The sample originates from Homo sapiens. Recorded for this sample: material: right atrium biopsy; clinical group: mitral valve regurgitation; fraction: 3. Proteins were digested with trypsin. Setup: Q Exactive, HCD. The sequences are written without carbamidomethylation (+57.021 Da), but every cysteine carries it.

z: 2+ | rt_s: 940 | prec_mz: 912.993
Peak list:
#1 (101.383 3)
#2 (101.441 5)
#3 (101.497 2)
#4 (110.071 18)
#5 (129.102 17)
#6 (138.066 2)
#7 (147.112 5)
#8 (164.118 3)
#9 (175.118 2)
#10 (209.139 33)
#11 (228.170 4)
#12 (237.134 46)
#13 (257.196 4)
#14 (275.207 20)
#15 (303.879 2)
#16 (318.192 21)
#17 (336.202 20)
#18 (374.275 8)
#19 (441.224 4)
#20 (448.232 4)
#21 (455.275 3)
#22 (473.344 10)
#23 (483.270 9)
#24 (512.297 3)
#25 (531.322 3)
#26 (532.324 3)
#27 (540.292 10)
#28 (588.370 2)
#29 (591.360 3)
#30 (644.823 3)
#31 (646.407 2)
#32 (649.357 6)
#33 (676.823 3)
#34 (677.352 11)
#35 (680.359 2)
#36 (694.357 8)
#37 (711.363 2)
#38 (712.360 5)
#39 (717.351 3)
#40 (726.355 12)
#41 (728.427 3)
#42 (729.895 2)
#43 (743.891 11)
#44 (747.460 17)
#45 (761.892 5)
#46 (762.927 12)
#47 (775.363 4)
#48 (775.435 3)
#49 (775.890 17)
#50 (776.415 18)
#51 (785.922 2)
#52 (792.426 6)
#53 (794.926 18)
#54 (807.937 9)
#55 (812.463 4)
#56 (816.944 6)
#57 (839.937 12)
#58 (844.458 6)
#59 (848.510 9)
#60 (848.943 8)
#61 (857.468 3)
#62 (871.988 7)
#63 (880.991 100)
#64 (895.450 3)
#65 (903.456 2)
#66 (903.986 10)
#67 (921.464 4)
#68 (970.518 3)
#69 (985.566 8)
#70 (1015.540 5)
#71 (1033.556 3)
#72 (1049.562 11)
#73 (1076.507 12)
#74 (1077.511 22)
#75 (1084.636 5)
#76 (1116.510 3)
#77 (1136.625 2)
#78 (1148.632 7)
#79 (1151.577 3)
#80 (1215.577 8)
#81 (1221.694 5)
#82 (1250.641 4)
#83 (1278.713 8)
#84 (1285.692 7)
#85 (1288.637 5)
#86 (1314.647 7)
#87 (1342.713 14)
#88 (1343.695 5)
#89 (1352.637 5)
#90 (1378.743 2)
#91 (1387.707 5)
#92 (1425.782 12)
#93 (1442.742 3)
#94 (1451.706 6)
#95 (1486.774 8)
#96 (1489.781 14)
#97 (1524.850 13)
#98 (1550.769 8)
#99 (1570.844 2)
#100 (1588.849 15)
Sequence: HVVFGHVKEGM[Oxidation]DVVKK [99%]
Elemental formula: C82H133N23O22S | Monoisotopic mass: 1823.9716 Da | From protein: Peptidyl-prolyl cis-trans isomerase F, mitochondrial (PPIF, P30405) | Residues: 168-183 | Measured neutral mass: 1823.971 Da | Order not fixed by the main ion series: G10-M11
Annotated peaks: 880.991: p-CH4SO^2 | 237.134: b2 | 209.139: a2 | 318.192: b3-H2O | 336.202: b3 | 275.207: y2 | 776.415: b7 | 794.926: y14^2 | 110.071: Imm-H | 129.102: y1-H2O | 775.890: b14^2 | 1588.849: y14 | 1489.781: y13 | 1342.713: y12 | 1524.850: y14-CH4SO | 1425.782: y13-CH4SO | 762.927: y14-CH4SO^2 | 726.355: b13^2 | 839.937: b15^2 | 1049.562: y9 | 677.352: b6 | 540.292: b5 | 903.986: p-H2O^2 | 473.344: y4 | 483.270: b4 | 1486.774: b14-CH4SO | 1278.713: y12-CH4SO | 985.566: y9-CH4SO | 374.275: y3 | 1550.769: b14 | 1148.632: y10 | 1285.692: y11 | 649.357: a6 | 844.458: y15^2 | 792.426: y7 | 1451.706: b13 | 1352.637: b12 | 1288.637: b12-CH4SO | 1221.694: y11-CH4SO | 1387.707: b13-CH4SO | 1084.636: y10-CH4SO | 1015.540: b9-H2O | 147.112: y1 | 228.170: internal VK | 257.196: y2-H2O | 441.224: internal VFGH | 812.463: y15-CH4SO^2 | 921.464: y8 | 1033.556: b9 | 857.468: y8-CH4SO | 676.823: b12^2 | 717.351: b13-H2O^2 | 455.275: a4 | 728.427: y7-CH4SO | 512.297: a5 | 1570.844: y14-H2O | 903.456: y8-H2O | 785.922: y14-H2O^2 | 588.370: y5